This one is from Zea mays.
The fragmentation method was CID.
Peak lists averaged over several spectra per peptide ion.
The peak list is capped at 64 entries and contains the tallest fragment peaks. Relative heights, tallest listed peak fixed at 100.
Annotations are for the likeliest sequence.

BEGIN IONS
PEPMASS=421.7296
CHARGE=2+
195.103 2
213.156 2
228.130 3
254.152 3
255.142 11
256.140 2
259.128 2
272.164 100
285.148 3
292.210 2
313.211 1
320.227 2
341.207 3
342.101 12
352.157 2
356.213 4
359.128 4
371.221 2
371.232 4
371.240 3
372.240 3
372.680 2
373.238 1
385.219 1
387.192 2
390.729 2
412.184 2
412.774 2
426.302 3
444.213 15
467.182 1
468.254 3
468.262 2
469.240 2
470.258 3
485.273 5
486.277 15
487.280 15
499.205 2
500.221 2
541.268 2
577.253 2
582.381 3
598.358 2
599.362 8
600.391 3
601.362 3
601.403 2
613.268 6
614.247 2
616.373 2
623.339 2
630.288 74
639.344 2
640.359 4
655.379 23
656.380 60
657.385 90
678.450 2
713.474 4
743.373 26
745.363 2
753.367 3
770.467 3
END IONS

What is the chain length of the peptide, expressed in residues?
7 residues long.

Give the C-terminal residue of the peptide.
Arginine, R.

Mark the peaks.
272.164 [y2], 387.192 [y3], 444.213 [y4], 630.288 [y5], 743.373 [y6], 213.156 [b2], 254.152 [y2-H2O], 255.142 [y2-NH3], 613.268 [y5-NH3], 371.240 [a3], 359.128 [internal WGD], 256.140 [y2-NH3 13C]

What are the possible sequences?
VLWGDPR (prob. 0.99)

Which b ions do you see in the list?
b2.

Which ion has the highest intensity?
m/z 272.164: y2, the last 2 residues (PR), charge 1+.

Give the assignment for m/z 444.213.
Ion y4 is the peak at m/z 444.213: the last 4 residues (GDPR), charge 1+.